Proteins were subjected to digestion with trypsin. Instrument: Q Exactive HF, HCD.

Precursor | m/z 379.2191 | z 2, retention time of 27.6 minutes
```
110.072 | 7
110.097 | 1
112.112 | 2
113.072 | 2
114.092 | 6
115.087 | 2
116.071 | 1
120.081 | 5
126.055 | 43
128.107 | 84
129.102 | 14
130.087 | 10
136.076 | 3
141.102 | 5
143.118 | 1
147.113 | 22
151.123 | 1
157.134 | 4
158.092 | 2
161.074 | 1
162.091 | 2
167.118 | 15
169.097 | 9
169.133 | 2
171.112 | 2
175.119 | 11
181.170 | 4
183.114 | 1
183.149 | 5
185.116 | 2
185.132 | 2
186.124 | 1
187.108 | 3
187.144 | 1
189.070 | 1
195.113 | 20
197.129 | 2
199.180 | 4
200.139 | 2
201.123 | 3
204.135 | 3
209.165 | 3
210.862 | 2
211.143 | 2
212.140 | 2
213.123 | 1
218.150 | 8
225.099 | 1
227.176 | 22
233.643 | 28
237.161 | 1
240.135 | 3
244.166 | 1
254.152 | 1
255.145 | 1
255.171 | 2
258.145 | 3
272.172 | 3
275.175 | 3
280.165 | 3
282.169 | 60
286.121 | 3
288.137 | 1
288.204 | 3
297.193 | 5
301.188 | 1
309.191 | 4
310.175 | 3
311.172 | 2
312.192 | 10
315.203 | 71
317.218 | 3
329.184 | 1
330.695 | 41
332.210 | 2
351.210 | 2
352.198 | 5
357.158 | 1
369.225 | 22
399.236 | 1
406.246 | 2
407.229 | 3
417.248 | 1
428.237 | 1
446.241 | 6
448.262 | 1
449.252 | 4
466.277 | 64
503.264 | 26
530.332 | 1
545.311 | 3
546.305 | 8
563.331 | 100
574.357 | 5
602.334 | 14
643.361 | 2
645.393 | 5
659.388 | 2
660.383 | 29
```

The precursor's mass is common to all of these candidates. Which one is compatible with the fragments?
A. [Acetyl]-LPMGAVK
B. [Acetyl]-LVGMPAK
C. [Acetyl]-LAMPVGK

B
Count the b and y ions that match: 3 for A, 8 for B and 3 for C.

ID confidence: 90%
Fragment annotation:
  128.107 a1
  315.203 y3
  503.264 y5
  227.176 a2
  147.113 y1
  129.102 y1-H2O
  602.334 y6
  130.087 y1-NH3
  312.192 b3
  218.150 y2
  446.241 y4
  297.193 y3-H2O
  286.121 GMP internal
  201.123 y2-NH3
  255.171 b2
  200.139 y2-H2O
  357.158 GMPA internal
  237.161 b2-H2O
  288.137 VGM internal